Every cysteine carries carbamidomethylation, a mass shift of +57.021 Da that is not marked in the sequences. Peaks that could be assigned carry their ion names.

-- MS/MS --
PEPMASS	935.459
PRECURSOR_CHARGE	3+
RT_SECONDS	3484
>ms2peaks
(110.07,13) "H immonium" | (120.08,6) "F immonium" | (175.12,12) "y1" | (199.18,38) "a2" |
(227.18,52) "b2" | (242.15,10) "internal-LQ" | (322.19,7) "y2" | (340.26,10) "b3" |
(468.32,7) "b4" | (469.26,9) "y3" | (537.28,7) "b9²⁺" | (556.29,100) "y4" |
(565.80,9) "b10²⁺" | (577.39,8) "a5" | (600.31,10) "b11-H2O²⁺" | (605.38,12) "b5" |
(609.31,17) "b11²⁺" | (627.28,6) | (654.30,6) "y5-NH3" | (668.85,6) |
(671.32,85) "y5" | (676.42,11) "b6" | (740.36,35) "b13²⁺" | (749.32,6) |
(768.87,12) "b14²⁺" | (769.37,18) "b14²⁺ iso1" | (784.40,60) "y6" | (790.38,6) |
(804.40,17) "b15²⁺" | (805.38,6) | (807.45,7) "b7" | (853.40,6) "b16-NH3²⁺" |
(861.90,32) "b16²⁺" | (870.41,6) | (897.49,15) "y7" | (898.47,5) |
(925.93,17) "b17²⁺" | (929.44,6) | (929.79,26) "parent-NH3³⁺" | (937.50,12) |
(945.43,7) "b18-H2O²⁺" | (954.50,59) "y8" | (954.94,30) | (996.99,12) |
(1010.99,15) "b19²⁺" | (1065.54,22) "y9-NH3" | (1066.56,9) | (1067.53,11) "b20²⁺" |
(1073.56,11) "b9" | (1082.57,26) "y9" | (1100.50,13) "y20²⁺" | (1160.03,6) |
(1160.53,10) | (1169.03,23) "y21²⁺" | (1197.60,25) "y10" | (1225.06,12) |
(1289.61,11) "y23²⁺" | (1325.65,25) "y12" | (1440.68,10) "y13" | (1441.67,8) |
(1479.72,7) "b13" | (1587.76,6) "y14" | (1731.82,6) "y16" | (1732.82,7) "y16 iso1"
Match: LLLQHAMEHGSFDGADQGLLN[+0.9840]SFFR 0.99
Mods: deamidation on N21 | Calculated monoisotopic mass: 2803.3388 Da | Matched intensity: 87% | Taxon: Homo sapiens | Observed mass: 2803.355 Da | Stretches of unproven order: E8-H9

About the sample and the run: The sample is from Homo sapiens. Digestion enzyme: trypsin. Fragmentation = HCD.